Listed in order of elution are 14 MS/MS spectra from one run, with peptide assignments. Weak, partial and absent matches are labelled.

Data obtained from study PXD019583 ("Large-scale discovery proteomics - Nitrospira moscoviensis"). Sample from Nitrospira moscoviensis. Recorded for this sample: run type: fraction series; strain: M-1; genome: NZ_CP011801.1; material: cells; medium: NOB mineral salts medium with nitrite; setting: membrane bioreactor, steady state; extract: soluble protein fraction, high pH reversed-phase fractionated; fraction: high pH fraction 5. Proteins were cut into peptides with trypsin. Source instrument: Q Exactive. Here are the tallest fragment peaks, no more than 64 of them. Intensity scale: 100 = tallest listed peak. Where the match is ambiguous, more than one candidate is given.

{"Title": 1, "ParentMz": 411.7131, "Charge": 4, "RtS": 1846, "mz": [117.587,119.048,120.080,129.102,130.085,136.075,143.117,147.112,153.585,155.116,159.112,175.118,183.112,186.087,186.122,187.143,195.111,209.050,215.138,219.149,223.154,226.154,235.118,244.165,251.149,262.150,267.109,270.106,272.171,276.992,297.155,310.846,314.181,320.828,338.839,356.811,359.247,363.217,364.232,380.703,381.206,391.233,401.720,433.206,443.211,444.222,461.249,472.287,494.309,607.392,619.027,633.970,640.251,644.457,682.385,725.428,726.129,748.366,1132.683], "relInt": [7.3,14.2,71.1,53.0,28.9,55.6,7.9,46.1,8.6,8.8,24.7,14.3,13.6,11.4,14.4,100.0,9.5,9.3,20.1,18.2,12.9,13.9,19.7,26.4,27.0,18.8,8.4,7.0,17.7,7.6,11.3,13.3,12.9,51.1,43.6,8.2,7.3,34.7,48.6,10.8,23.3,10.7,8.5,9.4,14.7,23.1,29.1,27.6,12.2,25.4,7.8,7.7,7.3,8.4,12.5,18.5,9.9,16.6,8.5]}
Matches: {"KGQFLSPHEMGNAVK at M+1": 0.99}
Protein: 2-dehydro-3-deoxyphosphooctonate aldolase (kdsA, A0A0K2GGE4) | Protein positions: 138-152
Fragment assignments: 147.11 [y1], 159.11 [y3^2], 748.37 [y7], 443.21 [y8^2], 186.12 [b2], 314.18 [b3], 461.25 [b4], 129.10 [y1-H2O], 130.09 [y1-NH3], 297.16 [b3-NH3], 444.22 [b4-NH3], 120.08 [immonium F]

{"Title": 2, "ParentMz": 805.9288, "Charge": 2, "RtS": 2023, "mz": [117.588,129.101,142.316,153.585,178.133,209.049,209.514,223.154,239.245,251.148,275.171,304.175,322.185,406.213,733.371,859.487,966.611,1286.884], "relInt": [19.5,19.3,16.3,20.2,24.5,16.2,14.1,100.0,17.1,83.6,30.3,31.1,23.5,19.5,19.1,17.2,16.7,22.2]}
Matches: {"HIALANKEPMVMAGK at M+1": 0.90}
Protein: 1-deoxy-D-xylulose 5-phosphate reductoisomerase (dxr, A0A0K2GA35) | Protein positions: 117-131
Fragment assignments: 275.17 [y3], 406.21 [y4], 733.37 [y7], 251.15 [b2], 322.19 [b3], 129.10 [y1-H2O], 304.18 [b3-H2O], 859.49 [b8-H2O], 223.15 [a2]

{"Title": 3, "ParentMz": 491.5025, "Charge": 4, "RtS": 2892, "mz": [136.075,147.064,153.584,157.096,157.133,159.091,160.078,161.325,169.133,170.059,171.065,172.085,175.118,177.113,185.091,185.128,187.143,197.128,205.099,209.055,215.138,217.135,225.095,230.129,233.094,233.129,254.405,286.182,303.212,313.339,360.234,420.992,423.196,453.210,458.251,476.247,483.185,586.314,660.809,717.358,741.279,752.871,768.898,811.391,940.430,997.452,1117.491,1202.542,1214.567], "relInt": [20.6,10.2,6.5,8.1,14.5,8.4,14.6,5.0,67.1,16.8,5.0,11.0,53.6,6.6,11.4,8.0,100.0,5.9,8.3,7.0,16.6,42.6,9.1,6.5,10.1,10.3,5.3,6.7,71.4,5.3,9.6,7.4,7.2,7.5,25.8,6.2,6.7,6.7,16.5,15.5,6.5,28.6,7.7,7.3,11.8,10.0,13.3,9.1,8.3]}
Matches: {"IMTIAISH[Carbamidomethyl]VEYETDKR": 0.35, "none of these": 0.65}
Fragment assignments: 175.12 [y1], 303.21 [y2], 811.39 [y6], 940.43 [y7], 660.81 [y10^2], 717.36 [y11^2], 752.87 [y12^2], 217.14 [a2], 423.20 [int H[Carbamidomethyl]VE], 136.08 [immonium Y]

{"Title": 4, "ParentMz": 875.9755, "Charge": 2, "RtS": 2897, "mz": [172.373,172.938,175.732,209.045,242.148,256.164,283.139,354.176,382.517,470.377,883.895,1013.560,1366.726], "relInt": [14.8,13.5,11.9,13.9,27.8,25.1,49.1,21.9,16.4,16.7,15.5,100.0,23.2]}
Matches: {"AALQPGQAPPGATVSLSGK at M+1": 0.60, "none of these": 0.40}
Fragment assignments: 1013.56 [y11], 1366.73 [y15], 256.16 [b3], 242.15 [int LQ], 283.14 [int QPG], 354.18 [int PGQA]

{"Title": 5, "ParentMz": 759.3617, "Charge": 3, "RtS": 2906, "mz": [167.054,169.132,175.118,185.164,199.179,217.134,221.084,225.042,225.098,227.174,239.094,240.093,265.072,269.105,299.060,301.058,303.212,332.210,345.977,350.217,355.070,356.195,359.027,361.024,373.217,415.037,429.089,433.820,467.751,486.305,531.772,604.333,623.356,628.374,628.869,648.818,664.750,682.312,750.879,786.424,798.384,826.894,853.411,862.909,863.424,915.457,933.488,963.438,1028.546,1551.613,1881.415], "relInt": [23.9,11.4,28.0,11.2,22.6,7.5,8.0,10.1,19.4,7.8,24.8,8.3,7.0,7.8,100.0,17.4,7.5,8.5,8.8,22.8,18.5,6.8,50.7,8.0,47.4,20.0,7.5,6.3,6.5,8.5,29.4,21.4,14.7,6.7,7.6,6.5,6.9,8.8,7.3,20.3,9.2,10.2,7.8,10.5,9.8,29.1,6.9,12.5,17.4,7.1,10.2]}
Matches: {"LVHSDAGPSDMHLEYHIPTR at M+1": 0.90}
Protein: Large ribosomal subunit assembly factor BipA (bipA, A0A0K2GJ89) | Protein positions: 440-459
Fragment assignments: 175.12 [y1], 373.22 [y3], 486.31 [y4], 623.36 [y5], 786.42 [y6], 915.46 [y7], 1028.55 [y8], 648.82 [y10^2], 798.38 [y13^2], 826.89 [y14^2], 963.44 [y17^2], 350.22 [b3], 356.20 [y3-NH3], 853.41 [y15-H2O^2], 332.21 [b3-H2O], 185.16 [a2]

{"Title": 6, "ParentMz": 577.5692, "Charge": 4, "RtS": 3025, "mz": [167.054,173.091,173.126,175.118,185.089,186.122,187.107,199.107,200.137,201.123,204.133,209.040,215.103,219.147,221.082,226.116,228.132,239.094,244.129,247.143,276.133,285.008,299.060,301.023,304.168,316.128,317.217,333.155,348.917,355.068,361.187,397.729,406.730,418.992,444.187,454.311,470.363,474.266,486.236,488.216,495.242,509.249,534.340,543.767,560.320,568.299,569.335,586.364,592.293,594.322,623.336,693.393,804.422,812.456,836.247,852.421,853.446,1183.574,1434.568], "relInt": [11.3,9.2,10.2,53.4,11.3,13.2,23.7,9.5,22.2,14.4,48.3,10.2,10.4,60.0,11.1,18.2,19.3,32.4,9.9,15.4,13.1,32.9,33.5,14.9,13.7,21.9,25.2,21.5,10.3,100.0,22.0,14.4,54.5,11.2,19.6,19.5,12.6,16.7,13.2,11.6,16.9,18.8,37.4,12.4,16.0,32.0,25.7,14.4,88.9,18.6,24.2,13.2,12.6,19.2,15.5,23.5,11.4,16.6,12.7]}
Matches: {"RAIIDKDVVIPPHTEIGYNR at M+1": 0.90}
Protein: Glucose-1-phosphate adenylyltransferase (glgC1, A0A0K2GD78) | Protein positions: 362-381
Fragment assignments: 175.12 [y1], 509.25 [y4], 852.42 [y7], 495.24 [y8^2], 543.77 [y9^2], 1183.57 [y10], 592.29 [y10^2], 454.31 [b4], 569.34 [b5], 812.46 [b7], 406.73 [b7^2], 486.24 [y8-H2O^2], 219.15 [b4-NH3^2], 397.73 [b7-H2O^2]

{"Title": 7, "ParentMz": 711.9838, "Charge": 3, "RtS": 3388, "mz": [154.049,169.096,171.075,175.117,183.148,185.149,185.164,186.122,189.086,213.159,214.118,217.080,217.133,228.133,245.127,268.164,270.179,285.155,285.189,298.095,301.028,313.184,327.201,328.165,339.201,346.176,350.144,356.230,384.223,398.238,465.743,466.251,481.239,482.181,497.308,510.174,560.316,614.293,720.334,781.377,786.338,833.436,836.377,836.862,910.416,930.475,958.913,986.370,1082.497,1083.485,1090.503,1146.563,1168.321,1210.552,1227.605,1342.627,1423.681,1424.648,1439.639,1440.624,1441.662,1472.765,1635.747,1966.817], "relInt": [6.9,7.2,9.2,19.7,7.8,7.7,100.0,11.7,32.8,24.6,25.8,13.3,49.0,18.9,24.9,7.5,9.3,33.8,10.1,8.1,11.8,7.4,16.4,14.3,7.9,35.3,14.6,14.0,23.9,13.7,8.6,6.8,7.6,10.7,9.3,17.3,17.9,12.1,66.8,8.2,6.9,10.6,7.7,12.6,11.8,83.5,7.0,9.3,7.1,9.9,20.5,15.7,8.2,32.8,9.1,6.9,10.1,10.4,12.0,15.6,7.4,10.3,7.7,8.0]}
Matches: {"SEPFTMPDHC[Carbamidomethyl]PIC[Carbamidomethyl]GSAVAR at M+2": 0.99}
Protein: DNA ligase (ligA, A0A0K2GCN1) | Protein positions: 433-451
Fragment assignments: 175.12 [y1], 560.32 [y6], 720.33 [y7], 833.44 [y8], 930.48 [y9], 465.74 [y9^2], 1090.50 [y10], 614.29 [y11^2], 1439.64 [y13], 836.38 [y15^2], 217.08 [b2], 1210.55 [y11-NH3], 189.09 [a2], 328.17 [int PFT-H2O], 346.18 [int PFT], 350.14 [int PDH], 510.17 [int PDHC[Carbamidomethyl]]

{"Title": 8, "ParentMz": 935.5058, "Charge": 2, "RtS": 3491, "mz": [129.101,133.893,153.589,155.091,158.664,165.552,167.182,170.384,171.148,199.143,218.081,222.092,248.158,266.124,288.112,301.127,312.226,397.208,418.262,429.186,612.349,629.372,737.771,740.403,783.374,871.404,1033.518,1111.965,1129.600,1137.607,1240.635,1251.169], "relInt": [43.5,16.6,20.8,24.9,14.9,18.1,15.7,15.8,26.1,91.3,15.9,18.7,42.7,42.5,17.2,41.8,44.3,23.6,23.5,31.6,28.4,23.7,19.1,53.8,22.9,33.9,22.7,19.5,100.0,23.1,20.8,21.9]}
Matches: {"VVIYHQPALDVTDAVTK at M+1": 0.90}
Protein: Putative Outer membrane chaperone Skp (NITMOv2_3538, A0A0K2GG53) | Protein positions: 156-172
Fragment assignments: 248.16 [y2], 418.26 [y4], 1129.60 [y11], 199.14 [b2], 312.23 [b3], 612.35 [b5], 740.40 [b6], 129.10 [y1-H2O], 1240.64 [y12-NH3], 171.15 [a2], 266.12 [int HQ], 301.13 [int YH], 397.21 [int PALD], 429.19 [int YHQ]

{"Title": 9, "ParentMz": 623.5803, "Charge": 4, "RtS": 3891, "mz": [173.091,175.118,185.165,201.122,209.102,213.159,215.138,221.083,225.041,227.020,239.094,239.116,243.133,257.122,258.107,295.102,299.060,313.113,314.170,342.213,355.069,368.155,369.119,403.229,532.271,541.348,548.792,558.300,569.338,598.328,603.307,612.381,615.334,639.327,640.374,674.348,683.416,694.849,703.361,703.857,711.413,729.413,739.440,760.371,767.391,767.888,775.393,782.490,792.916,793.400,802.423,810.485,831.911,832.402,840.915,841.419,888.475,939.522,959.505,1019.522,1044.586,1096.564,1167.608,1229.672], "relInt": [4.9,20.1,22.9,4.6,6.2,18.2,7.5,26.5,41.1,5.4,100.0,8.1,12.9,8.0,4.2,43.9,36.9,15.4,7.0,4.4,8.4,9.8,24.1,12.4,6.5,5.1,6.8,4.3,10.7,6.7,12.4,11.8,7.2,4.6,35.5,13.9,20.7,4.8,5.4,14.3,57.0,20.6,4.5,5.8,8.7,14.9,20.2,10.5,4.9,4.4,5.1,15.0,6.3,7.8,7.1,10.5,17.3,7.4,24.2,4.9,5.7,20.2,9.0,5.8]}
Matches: {"IRDALAAVEQQQAHALTAAEVER at M+1": 0.99}
Protein: Chromosome partition protein Smc (smc, A0A0K2G869) | Protein positions: 297-319
Fragment assignments: 175.12 [y1], 403.23 [y3], 532.27 [y4], 603.31 [y5], 674.35 [y6], 775.39 [y7], 888.48 [y8], 959.51 [y9], 1096.56 [y10], 548.79 [y10^2], 1167.61 [y11], 840.92 [y15^2], 569.34 [b5], 640.37 [b6], 711.41 [b7], 810.49 [b8], 939.52 [b9], 598.33 [b11^2], 639.33 [y12-H2O^2], 703.36 [y13-H2O^2], 703.86 [y13-NH3^2], 767.39 [y14-H2O^2], 767.89 [y14-NH3^2], 831.91 [y15-H2O^2], 832.40 [y15-NH3^2], 792.92 [b15-H2O^2], 793.40 [b15-NH3^2], 541.35 [a5], 612.38 [a6], 683.42 [a7], 782.49 [a8], 173.09 [int TA], 209.10 [int AH], 215.14 [int LT], 257.12 [int QQ], 258.11 [int EQ], 841.42 [y15^2+i]

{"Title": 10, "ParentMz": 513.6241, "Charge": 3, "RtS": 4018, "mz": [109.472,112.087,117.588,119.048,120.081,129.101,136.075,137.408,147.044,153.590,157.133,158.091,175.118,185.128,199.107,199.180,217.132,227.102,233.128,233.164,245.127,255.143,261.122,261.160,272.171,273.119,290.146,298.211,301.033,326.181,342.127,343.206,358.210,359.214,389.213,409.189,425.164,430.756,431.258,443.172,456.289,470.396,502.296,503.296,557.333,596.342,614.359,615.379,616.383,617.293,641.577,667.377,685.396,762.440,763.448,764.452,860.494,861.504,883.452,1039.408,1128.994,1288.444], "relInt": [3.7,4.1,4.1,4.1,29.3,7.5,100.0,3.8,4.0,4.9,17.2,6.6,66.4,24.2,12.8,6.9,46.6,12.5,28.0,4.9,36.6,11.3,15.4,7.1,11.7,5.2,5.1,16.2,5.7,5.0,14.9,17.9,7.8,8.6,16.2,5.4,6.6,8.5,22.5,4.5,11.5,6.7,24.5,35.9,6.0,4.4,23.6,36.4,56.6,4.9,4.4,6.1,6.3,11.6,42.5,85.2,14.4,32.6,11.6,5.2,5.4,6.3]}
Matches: {"LAILPEDTAGTLAPR at M+1": 0.99}
Protein: Methionyl-tRNA formyltransferase (fmt, A0A0K2G7B3) | Protein positions: 148-162
Fragment assignments: 175.12 [y1], 272.17 [y2], 343.21 [y3], 456.29 [y4], 557.33 [y5], 614.36 [y6], 685.40 [y7], 185.13 [b2], 298.21 [b3], 158.09 [y1-NH3], 255.14 [y2-NH3], 326.18 [y3-NH3], 596.34 [y6-H2O], 667.38 [y7-H2O], 883.45 [y9-H2O], 157.13 [a2], 342.13 [int PED], 443.17 [int PEDT], 112.09 [immonium R-NH3]

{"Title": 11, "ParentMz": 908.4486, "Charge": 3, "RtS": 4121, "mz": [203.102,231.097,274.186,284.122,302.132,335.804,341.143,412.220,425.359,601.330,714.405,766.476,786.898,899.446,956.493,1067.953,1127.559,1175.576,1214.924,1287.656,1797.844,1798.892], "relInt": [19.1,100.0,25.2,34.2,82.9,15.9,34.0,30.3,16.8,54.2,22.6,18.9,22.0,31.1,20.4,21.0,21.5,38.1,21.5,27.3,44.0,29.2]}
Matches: {"TEAAPADGVLPEHFYATTHLPTEVR at M+1": 0.90}
Protein: ornithine cyclodeaminase (NITMOv2_0476, A0A0K2G8K6) | Protein positions: 85-109
Fragment assignments: 274.19 [y2], 601.33 [y5], 714.41 [y6], 1287.66 [y11], 899.45 [y15^2], 1175.58 [y21^2], 231.10 [b2], 302.13 [b3], 284.12 [b3-H2O], 203.10 [a2], 341.14 [int PADG]

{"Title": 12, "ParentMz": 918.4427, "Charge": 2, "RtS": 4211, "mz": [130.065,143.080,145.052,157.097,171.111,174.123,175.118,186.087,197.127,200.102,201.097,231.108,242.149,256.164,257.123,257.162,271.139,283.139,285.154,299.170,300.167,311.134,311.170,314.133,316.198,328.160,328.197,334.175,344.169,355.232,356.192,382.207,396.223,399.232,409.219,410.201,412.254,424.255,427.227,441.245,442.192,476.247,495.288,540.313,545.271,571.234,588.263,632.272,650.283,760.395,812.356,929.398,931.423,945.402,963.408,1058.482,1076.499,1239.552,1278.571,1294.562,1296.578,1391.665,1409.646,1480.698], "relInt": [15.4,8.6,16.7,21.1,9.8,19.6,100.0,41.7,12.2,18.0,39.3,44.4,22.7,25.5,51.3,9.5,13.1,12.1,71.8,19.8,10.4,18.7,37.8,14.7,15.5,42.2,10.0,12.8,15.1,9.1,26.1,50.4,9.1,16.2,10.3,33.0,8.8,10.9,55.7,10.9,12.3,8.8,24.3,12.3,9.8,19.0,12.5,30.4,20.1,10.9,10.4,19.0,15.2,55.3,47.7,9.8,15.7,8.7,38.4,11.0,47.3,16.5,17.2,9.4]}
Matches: {"VGQAAIGYIPTDQEW[Dioxidation]R": 0.80, "none of these": 0.20}
Fragment assignments: 175.12 [y1], 650.28 [y4], 963.41 [y7], 1076.50 [y8], 1239.55 [y9], 1296.58 [y10], 1409.65 [y11], 1480.70 [y12], 157.10 [b2], 285.15 [b3], 356.19 [b4], 427.23 [b5], 540.31 [b6], 760.40 [b8], 632.27 [y4-H2O], 945.40 [y7-H2O], 1058.48 [y8-H2O], 1278.57 [y10-H2O], 1391.67 [y11-H2O], 409.22 [b5-H2O], 410.20 [b5-NH3], 257.16 [a3], 328.20 [a4], 399.23 [a5], 143.08 [int AA], 171.11 [int IG], 186.09 [int GQ], 200.10 [int QA], 242.15 [int AIG], 256.16 [int AAI], 257.12 [int GQA], 271.14 [int QAA], 314.13 [int PTD], 328.16 [int GQAA], 334.18 [int IGY], 442.19 [int PTDQ], 571.23 [int PTDQE]

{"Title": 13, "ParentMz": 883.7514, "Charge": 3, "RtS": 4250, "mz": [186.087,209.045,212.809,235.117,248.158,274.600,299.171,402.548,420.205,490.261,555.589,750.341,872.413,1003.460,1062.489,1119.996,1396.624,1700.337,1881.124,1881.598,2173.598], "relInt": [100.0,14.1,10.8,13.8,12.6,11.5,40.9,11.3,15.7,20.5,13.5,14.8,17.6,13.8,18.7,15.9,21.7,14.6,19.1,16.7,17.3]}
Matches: {"GQIITMTC[Carbamidomethyl]PHIGNYGVTAEDVESR at M+1": 0.90}
Protein: Carbamoyl phosphate synthase small chain (carA, A0A0K2GGG2) | Protein positions: 49-72
Fragment assignments: 490.26 [y4], 1062.49 [y10], 1396.62 [y13], 872.41 [y16^2], 186.09 [b2], 299.17 [b3], 235.12 [int PH]

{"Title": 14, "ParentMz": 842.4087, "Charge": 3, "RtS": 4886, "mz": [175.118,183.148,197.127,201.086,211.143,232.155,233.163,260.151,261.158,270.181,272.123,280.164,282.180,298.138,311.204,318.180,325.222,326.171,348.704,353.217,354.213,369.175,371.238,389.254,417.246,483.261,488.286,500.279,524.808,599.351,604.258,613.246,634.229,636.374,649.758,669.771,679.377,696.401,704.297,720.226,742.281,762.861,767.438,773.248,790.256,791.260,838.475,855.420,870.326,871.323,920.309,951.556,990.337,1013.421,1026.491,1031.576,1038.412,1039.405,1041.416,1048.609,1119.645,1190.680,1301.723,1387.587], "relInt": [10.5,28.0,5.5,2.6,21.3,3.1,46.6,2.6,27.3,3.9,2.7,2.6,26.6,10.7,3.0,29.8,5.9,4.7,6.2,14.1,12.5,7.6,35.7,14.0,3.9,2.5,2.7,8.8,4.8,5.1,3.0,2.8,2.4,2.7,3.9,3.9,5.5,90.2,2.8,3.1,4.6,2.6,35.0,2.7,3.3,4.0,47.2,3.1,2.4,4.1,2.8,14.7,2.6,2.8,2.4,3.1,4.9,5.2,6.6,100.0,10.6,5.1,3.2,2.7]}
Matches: {"FLGVAAEEPAPAEAAPLAAPVEPVR plus an iron(III) ion in place of three protons (+52.911 Da), site not determined": 0.90}
Protein: Uncharacterized protein (NITMOv2_0186, A0A0K2G6M7) | Protein positions: 115-139
Fragment assignments: 175.12 [y1], 371.24 [y3], 500.28 [y4], 599.35 [y5], 696.40 [y6], 348.70 [y6^2], 767.44 [y7], 838.48 [y8], 951.56 [y9], 1048.61 [y10], 524.81 [y10^2], 1119.65 [y11], 1190.68 [y12], 261.16 [b2], 318.18 [b3], 417.25 [b4], 488.29 [b5], 1038.41 [b10], 354.21 [y3-NH3], 679.38 [y6-NH3], 1031.58 [y10-NH3], 1301.72 [y13-H2O], 233.16 [a2], 389.25 [a4], 183.15 [int PL-CO], 197.13 [int PV], 201.09 [int AE], 211.14 [int PL], 270.18 [int LGV], 272.12 [int AEA], 282.18 [int APL], 298.14 [int EPA], 326.17 [int PVE], 353.22 [int AAPL], 369.18 [int APAE]